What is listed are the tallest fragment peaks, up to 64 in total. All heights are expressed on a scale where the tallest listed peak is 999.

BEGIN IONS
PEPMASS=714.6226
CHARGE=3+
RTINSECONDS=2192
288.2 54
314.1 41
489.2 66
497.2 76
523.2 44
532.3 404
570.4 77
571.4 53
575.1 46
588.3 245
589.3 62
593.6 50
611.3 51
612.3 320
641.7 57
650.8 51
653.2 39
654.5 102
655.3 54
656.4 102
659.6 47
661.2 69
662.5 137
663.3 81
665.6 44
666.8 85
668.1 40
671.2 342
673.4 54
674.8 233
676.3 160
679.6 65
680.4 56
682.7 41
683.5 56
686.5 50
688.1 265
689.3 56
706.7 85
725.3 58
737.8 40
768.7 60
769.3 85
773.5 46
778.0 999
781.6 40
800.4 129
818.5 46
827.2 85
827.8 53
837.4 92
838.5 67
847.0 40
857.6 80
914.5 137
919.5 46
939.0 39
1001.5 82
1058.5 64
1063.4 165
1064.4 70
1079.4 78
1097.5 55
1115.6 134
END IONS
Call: SC[+57.0215]QLVTETC[+57.0215]PEGGDC[+57.0215]GESR (90%)
Mods: carbamidomethylation on C2, carbamidomethylation on C9 and carbamidomethylation on C15
Calculated mass: 2140.8460 Da
Backbone bonds with an ion: 6 of 18
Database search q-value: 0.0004
Measured neutral mass: 2140.846 Da
Ions assigned: 837.4 is y8 | 1063.4 is y10 | 532.3 is y10++ | 612.3 is y11++ | 662.5 is y12++ | 778.0 is y14++ | 827.2 is y15++ | 489.2 is b4 | 588.3 is b5 | 919.5 is b8 | 1079.4 is b9 | 671.2 is b6-H2O | 800.4 is b7-H2O | 589.3 is b5 isotope | 1064.4 is y10 isotope

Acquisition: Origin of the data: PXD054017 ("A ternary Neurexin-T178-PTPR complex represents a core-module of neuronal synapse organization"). Species in the dataset: Mus musculus and Rattus norvegicus. Sample details: material: brain membrane fraction; treatment: affinity purification with anti-TAFA1; method: Orbitrap Elite, CID top10. Proteolytic enzyme: trypsin. Spectra were acquired by CID fragmentation. Low-resolution MS/MS; allow 0.5 m/z on fragment masses.